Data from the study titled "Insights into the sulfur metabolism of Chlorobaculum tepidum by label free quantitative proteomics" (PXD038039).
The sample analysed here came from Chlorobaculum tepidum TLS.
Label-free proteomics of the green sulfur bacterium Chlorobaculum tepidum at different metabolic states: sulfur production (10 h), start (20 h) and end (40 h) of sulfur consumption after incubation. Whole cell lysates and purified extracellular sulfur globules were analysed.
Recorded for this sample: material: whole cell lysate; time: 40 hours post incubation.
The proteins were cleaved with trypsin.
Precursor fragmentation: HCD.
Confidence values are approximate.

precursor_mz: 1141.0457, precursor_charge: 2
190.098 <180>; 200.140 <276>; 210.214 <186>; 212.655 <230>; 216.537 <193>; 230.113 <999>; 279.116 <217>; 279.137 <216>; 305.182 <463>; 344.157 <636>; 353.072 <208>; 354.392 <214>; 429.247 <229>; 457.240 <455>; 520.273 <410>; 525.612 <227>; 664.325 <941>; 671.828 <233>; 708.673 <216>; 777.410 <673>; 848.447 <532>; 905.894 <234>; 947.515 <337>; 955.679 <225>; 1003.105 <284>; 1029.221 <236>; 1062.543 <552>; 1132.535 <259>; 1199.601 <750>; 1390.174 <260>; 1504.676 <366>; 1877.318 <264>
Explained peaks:
  305.182 y3
  520.273 y5
  664.325 y7
  777.410 y8
  848.447 y9
  947.515 y10
  1062.543 y11
  1199.601 y12
  230.113 b2
  344.157 b3
  457.240 b4
  1504.676 b13
  429.247 a4
  1132.535 prec-NH3^2
Best hit: TQNLYNANYHDVAIGSSQGTK
Estimated probability: 99%
Mods: none
Molecular formula: C97H149N29O35
Theoretical neutral mass: 2280.0771 Da
Cleavages seen: 11 of 20
From protein: Uncharacterized protein (CT0828, Q8KE62)
Protein's organism: Chlorobaculum tepidum
Termini: one end was not made by the enzyme
Order not shown by the fragments: T1-Q2, Y5-Y9, G15-S16, S17-Q18, G19-K21